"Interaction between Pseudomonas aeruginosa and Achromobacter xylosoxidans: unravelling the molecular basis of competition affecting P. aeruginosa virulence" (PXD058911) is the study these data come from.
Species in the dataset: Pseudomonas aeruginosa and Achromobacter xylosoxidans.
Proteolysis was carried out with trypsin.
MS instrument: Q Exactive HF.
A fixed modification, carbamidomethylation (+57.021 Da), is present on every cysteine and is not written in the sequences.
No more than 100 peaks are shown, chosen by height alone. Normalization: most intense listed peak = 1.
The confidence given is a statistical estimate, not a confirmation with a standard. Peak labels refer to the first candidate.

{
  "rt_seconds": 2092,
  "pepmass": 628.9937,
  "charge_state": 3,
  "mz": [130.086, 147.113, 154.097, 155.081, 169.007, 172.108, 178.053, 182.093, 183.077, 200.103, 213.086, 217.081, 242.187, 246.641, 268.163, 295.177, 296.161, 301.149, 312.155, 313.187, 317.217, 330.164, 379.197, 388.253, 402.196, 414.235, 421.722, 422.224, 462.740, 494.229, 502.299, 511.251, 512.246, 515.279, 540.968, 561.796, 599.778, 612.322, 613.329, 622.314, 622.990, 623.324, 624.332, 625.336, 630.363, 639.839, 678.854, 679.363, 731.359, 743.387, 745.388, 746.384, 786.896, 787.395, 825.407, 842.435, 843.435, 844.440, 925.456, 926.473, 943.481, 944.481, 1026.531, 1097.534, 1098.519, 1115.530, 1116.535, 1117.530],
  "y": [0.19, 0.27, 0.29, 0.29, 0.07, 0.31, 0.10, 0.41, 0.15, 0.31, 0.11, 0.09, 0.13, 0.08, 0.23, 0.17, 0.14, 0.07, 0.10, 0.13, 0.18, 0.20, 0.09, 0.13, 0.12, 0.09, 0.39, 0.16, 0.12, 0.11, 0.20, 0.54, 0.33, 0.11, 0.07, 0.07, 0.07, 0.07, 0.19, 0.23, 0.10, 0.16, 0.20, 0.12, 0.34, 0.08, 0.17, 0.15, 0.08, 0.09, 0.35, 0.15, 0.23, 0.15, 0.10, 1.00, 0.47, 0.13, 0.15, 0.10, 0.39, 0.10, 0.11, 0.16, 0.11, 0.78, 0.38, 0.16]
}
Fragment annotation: 130.086 = y1-NH3, 147.113 = y1, 172.108 = a2, 182.093 = b2-H2O, 183.077 = b2-NH3, 200.103 = b2, 213.086 = int. PD, 217.081 = int. TD, 242.187 = y2-H2O, 295.177 = b3-H2O, 296.161 = b3-NH3, 301.149 = int. KGD, 312.155 = int. ITD-H2O, 313.187 = b3, 317.217 = y3, 330.164 = int. ITD, 388.253 = y4, 402.196 = int. KGDT, 414.235 = b4, 421.722 = y8^2+, 422.224 = y8^2+ M+1, 462.740 = b9-H2O^2+, 502.299 = y5, 511.251 = b5-H2O, 561.796 = b11-H2O^2+, 613.329 = y6-NH3, 622.314 = y12^2+, 622.990 = precursor-H2O^3+, 623.324 = precursor-H2O^3+ M+1, 624.332 = b6-H2O, 625.336 = b6-H2O M+1, 678.854 = y13^2+, 745.388 = y7, 786.896 = y15^2+, 787.395 = y15^2+ M+1, 825.407 = y8-NH3, 842.435 = y8, 843.435 = y8 M+1, 844.440 = y8 M+2, 925.456 = b9-NH3, 943.481 = y9, 944.481 = y9 M+1, 1115.530 = y11, 1116.535 = y11 M+1, 1117.530 = y11 M+2
Possible identities:
1) QAITDLKGDTPDQNAGIK	almost certain
Theoretical neutral mass: 1883.9589 Da; Mass error: +0.2 ppm; Protein match: Chaperonin GroEL (groL, A0A0D6IKY6); Taxon: Alcaligenes xylosoxydans